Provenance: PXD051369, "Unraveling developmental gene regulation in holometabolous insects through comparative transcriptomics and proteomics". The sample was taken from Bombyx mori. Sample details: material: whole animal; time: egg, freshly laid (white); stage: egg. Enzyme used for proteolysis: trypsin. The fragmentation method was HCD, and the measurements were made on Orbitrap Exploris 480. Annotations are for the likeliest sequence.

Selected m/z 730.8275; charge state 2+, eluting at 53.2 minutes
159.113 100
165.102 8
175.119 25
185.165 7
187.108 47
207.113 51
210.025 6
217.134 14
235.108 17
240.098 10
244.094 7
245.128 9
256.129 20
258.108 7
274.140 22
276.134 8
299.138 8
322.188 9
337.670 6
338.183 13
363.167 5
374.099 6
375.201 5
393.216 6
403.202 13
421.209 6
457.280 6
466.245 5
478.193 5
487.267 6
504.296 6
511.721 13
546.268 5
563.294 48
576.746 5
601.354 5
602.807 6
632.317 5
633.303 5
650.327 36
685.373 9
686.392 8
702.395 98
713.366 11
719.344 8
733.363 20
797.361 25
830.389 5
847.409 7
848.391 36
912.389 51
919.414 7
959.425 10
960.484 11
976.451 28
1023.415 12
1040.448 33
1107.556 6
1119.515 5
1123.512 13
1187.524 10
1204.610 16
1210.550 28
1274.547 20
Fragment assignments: y1 +R at 175.119 | y2 +Y at 338.183 | y3 +Q at 466.245 | y4 +P at 563.294 | y5 +S at 650.327 | y6 +M(ox) at 797.361 | y7 +D at 912.389 | y8 +Q at 1040.448 | y9 +F at 1187.524 | y10 +S at 1274.547 | b2 +SV at 187.108 | b3 +S at 274.140 | b4 +F at 421.209 | y4-NH3 at 546.268 | y5-H2O at 632.317 | y5-NH3 at 633.303 | y6-CH4SO at 733.363 | y7-CH4SO at 848.391 | y8-CH4SO at 976.451 | y8-NH3 at 1023.415 | y8-H2O++ at 511.721 | y9-CH4SO at 1123.512 | y10-CH4SO at 1210.550 | b3-H2O at 256.129 | b4-H2O at 403.202 | a2 at 159.113 | a4 at 393.216 | internal SF-CO at 207.113 | internal SF at 235.108 | internal QD at 244.094 | internal FQ at 276.134 | internal SFQ at 363.167 | internal SFQD at 478.193
Possible identities:
1. SVSFQDM(ox)SPQYR: firm
Chemical formula: C62H93N17O22S | Error: +0.2 ppm | Cleavages seen: 10 of 11